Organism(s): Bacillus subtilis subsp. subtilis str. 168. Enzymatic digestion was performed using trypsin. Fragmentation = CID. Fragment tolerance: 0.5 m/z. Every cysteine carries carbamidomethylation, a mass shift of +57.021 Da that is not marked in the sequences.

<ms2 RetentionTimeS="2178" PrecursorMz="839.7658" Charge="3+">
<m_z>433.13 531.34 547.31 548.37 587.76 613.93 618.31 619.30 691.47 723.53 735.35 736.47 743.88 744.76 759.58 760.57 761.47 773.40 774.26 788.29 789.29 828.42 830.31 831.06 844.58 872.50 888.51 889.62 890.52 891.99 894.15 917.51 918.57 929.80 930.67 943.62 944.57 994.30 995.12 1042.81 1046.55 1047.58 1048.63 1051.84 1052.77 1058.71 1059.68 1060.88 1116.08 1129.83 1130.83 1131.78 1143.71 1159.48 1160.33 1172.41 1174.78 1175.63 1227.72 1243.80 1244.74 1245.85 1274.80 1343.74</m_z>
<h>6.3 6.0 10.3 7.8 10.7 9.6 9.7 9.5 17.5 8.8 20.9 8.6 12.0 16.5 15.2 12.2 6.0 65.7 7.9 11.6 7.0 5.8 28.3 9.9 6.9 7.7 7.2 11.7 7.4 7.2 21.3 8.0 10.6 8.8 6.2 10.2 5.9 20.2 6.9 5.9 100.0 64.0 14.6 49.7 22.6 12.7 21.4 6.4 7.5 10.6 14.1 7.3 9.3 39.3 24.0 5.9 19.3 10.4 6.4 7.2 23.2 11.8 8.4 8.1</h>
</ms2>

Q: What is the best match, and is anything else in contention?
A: SISKDEAIVEATVKPVDASSLSDR - 0.99

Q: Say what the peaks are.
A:
| m/z | ion |
|---|---|
| 1046.55 | y10+ |
| 773.40 | y22+++ |
| 1047.58 | y10+ 13C |
| 1051.84 | y20++ |
| 1159.48 | y22++ |
| 1244.74 | b12+ |
| 894.15 | y17++ |
| 735.35 | y7+ |
| 994.30 | y19++ |
| 1174.78 | y11+ |
| 1245.85 | b12+ 13C |
| 788.29 | y15++ |
| 918.57 | b18-H2O++ |
| 1175.63 | y11+ 13C |
| 943.62 | b9+ |
| 613.93 | b12-H2O++ |
| 1143.71 | b11+ |
| 723.53 | y14++ |
| 929.80 | y18++ |
| 1343.74 | b13+ |
| 891.99 | b17++ |
| 844.58 | b8+ |
| 1227.72 | b12-NH3+ |
| 531.34 | b5+ |
| 1172.41 | b23++ |
| 1042.81 | y20-H2O++ |
| 944.57 | b9+ 13C |

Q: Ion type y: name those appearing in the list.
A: y7, y10, y11, y14, y15, y17, y18, y19, y20 and y22.

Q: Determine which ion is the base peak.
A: That's y10+ at m/z 1046.55, in other words the last 10 residues (PVDASSLSDR), charge 1+.

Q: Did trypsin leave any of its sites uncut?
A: Missed cleavage count: 1; located after K4.